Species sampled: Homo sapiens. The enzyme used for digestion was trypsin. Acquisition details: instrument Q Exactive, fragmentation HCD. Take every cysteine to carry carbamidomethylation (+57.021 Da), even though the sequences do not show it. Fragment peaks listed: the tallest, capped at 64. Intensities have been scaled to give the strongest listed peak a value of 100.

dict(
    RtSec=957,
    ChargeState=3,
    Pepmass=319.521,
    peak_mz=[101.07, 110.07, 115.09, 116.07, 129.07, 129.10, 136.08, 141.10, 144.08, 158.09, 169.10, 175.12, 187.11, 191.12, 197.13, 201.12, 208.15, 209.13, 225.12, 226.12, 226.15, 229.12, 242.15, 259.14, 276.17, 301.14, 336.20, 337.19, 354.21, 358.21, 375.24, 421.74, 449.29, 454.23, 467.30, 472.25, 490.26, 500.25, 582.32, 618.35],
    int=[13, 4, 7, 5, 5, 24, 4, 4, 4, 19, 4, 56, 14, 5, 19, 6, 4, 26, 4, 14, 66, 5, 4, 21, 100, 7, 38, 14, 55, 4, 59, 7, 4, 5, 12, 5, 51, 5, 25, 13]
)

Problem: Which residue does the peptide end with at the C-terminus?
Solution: Arginine [R].

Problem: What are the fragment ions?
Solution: 101.07 imm. Q, 158.09 y1-NH3, 169.10 b3-NH3++, 175.12 y1, 201.12 internal VT, 208.15 b2-H2O, 209.13 b2-NH3, 226.12 internal PQ, 226.15 b2, 229.12 internal LD, 259.14 y2-NH3, 276.17 y2, 336.20 b3-H2O, 337.19 b3-NH3, 354.21 b3, 358.21 y3-NH3, 375.24 y3, 449.29 b4-H2O, 454.23 internal PQLD, 467.30 b4, 472.25 y4-H2O, 490.26 y4, 582.32 b5

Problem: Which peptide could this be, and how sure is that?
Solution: KPQLDVTR
Assignment confidence: 99%

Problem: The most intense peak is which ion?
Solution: Peak at m/z 276.17, assigned y2: the last 2 residues (TR), charge 1+.